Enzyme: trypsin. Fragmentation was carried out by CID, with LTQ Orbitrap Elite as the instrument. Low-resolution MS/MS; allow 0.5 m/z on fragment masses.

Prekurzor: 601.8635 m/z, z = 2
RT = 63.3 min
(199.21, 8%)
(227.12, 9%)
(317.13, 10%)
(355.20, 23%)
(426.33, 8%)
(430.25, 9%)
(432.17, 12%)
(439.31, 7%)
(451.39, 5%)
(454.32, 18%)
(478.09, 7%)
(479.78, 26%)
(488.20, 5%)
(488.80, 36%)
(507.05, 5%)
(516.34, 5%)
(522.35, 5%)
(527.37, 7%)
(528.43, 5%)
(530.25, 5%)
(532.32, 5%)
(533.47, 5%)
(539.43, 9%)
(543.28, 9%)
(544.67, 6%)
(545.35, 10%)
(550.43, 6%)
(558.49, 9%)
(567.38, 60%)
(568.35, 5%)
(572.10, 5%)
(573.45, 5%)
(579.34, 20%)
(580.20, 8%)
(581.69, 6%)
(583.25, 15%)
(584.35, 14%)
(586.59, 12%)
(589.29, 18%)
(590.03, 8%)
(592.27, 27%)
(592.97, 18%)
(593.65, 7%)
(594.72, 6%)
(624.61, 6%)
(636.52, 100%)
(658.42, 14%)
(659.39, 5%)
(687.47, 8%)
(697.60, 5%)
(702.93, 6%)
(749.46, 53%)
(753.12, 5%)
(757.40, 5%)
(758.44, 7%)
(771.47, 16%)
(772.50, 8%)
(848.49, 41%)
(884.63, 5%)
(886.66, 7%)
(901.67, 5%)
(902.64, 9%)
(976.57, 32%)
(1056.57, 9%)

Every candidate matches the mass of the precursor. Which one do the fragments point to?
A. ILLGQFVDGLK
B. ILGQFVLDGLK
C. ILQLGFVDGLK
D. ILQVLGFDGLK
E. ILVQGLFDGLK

D. Matching b and y ions: 9 for A, 10 for B, 11 for C, 17 for D and 14 for E.

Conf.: 99%
Explained peaks:
199.21  a2
227.12  b2
317.13  y3
355.20  b3
426.33  a4
432.17  y4
454.32  b4
479.78  y9-H2O^2
488.80  y9^2
539.43  a5
545.35  y10^2
550.43  b5-NH3
567.38  b5
568.35  b5 13C
579.34  y5
580.20  y5 13C
592.97  precursor-H2O^2
636.52  y6
749.46  y7
771.47  b7
772.50  b7 13C
848.49  y8
976.57  y9
1056.57  b10